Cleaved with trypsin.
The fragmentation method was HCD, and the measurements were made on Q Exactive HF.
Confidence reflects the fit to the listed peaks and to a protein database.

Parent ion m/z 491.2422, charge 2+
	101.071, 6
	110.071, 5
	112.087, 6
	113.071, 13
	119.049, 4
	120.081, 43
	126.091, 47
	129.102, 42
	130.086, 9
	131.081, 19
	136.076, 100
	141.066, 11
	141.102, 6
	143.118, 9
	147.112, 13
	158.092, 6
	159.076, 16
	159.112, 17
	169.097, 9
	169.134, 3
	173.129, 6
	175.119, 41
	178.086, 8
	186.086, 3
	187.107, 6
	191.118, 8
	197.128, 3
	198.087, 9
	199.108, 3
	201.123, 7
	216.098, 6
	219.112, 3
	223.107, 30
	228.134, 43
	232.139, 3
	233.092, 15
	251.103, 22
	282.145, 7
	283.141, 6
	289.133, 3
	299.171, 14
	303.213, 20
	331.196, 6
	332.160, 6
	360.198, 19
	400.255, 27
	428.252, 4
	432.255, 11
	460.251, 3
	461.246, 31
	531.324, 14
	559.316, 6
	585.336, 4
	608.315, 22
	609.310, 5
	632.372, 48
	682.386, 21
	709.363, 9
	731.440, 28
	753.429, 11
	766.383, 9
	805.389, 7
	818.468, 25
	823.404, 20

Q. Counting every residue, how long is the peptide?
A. Its length is 11 residues.

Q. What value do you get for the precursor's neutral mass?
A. 980.470 Da, where the mass equals 2 times (m/z − 1.00728).

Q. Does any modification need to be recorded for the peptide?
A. No, nothing to report.

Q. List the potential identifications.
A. GTGGTFTGAGR - 99%

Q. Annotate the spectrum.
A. 112.087 imm(R-NH3); 120.081 imm(F); 131.081 a2; 141.066 b2-H2O; 158.092 y1-NH3; 159.076 b2; 175.119 y1; 186.086 int GAG; 198.087 b3-H2O; 216.098 b3; 232.139 y2; 360.198 y4; 461.246 y5; 608.315 y6; 709.363 y7; 766.383 y8; 805.389 y9-H2O; 823.404 y9